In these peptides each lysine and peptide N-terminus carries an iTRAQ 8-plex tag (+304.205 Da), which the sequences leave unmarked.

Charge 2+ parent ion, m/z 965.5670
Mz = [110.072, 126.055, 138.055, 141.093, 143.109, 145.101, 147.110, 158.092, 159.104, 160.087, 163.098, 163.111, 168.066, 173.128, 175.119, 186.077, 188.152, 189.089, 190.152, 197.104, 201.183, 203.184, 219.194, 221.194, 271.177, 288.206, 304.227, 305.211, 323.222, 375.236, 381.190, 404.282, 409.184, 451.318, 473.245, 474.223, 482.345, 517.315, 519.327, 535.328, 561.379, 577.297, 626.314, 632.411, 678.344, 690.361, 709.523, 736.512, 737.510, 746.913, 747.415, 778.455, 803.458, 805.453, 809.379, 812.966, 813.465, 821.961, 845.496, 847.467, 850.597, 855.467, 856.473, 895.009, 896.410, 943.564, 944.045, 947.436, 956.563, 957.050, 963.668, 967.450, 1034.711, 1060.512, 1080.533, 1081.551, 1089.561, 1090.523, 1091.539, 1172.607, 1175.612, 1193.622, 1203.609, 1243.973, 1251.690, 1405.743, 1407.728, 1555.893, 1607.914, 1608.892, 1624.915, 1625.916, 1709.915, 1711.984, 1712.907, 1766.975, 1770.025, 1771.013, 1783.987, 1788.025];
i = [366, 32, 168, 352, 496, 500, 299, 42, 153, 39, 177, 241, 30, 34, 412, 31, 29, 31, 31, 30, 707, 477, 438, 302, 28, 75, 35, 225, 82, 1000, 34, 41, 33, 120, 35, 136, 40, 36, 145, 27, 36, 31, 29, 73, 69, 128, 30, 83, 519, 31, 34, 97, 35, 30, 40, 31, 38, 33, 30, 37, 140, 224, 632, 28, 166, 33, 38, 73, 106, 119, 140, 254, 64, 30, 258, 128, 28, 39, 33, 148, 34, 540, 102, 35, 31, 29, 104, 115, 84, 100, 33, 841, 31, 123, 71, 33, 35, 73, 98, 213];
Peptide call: KLIASMTSDSLR
Chance of being right: 99%
PTMs: only the fixed ones
Molecular formula: C69[13C]14H148N22[15N]2O25S
Calculated monoisotopic mass: 1929.1179 Da
Precursor mass error: +0.8 ppm
Explained intensity: 38%
Cleavages seen: 10 of 11
Observed mass: 1929.119 Da
What each peak is:
y1	175.12
y2	288.21
y3	375.24
y5	577.30
y6	678.34
y7	809.38
y8	896.41
y9	967.45
y10	1080.53
y11	1193.62
b1	737.51
b2	850.60
b3	963.67
b4	1034.71
b9	1555.89
b9++	778.46
b10++	821.96
y1-NH3	158.09
y2-NH3	271.18
y11-H2O	1175.61
b10-H2O	1624.92
b10-NH3	1625.92
b10-H2O++	812.97
b10-NH3++	813.47
a1	709.52
p-H2O++	956.56
p-NH3++	957.05
whole tag	305.21

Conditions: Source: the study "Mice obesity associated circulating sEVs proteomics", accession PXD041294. Conditions of this sample: organism: Mus musculus; strain: C57BL/6; material: circulating small extracellular vesicles from blood; extract: ultracentrifugation-purified small extracellular vesicles, tryptic peptides; diet: control diet and high fat diet samples mixed (iTRAQ). Protease for the digest: trypsin. The instrument in this experiment was Q Exactive.